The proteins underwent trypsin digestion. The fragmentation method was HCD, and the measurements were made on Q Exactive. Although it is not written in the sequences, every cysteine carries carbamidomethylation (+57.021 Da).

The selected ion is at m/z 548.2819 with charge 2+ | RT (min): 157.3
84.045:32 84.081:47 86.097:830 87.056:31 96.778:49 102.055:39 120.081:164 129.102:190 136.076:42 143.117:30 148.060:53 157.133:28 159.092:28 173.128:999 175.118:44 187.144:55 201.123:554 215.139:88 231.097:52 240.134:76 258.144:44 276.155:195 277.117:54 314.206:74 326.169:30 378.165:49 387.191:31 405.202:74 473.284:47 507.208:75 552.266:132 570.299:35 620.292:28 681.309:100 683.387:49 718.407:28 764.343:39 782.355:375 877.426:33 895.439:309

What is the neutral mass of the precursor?
1094.549 Da, from (m/z − 1.00728) × 2.

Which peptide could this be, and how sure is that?
1) SLITEFEKE, probability 99%

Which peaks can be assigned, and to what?
84.045 -> Imm-E-H2O | 84.081 -> Imm-K-NH3 | 86.097 -> Imm-L/I | 102.055 -> Imm-E | 120.081 -> Imm-F | 148.060 -> y1+ | 173.128 -> a2+ | 187.144 -> internal IT-CO | 201.123 -> b2+ | 215.139 -> internal IT | 231.097 -> internal TE | 258.144 -> y2-H2O+ | 276.155 -> y2+ | 277.117 -> internal EF | 314.206 -> b3+ | 378.165 -> internal TEF | 387.191 -> y3-H2O+ | 507.208 -> internal TEFE | 552.266 -> y4+ | 681.309 -> y5+ | 764.343 -> y6-H2O+ | 782.355 -> y6+ | 877.426 -> y7-H2O+ | 895.439 -> y7+

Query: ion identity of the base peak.
m/z 173.128 corresponds to a2+, i.e. the first 2 residues (SL), charge 1+, minus CO.

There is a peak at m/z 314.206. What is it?
At m/z 314.206: b3+, corresponding to the first 3 residues (SLI), charge 1+.

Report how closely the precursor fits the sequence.
Using the theoretical m/z of 548.2821, one obtains an error of -0.3 ppm.